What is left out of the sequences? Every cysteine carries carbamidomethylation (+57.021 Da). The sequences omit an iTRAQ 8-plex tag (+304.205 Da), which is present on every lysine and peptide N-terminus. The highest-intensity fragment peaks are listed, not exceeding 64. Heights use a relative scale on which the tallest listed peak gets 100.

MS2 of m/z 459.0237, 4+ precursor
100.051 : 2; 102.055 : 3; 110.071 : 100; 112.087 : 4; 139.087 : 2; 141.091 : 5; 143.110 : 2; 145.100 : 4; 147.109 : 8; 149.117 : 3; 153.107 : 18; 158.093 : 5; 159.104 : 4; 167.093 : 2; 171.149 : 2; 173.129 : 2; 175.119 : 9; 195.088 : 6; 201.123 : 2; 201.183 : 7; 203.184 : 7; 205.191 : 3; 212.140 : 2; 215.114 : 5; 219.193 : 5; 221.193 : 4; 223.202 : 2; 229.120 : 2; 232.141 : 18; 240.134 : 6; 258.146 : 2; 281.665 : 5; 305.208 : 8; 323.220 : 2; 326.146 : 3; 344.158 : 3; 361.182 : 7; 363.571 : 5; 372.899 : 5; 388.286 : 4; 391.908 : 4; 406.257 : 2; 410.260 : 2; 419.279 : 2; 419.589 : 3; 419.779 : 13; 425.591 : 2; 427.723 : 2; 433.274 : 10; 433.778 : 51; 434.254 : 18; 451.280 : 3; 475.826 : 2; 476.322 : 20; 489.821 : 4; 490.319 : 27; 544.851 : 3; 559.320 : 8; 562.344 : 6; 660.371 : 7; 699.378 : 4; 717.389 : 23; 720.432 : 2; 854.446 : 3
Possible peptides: {"EKLHGTVVEGR": "very high"}
Precursor error: -4.0 ppm; Bond coverage: 9 of 10; Precursor neutral mass: 1832.066 Da; Stretches of unproven order: none
Annotation:
102.055 → immonium E
110.071 → immonium H
112.087 → immonium R-NH3
158.093 → y1-NH3
167.093 → int HG-CO
173.129 → int TV-CO
175.119 → y1
195.088 → int HG
201.123 → int TV
215.114 → y2-NH3
229.120 → int VE
232.141 → y2
240.134 → int GTV-H2O
258.146 → int GTV
344.158 → y3-NH3
361.182 → y3
372.899 → b4+++
391.908 → b5+++
406.257 → a1
425.591 → b6+++
427.723 → y8++
433.778 → b2++
434.254 → b1
490.319 → b3++
559.320 → y5
660.371 → y6
699.378 → y7-H2O
717.389 → y7
854.446 → y8

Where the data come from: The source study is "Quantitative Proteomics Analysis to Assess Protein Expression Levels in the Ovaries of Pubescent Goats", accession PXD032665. Material from Capra hircus was analysed. The sample was digested using trypsin. Source instrument: Q Exactive HF.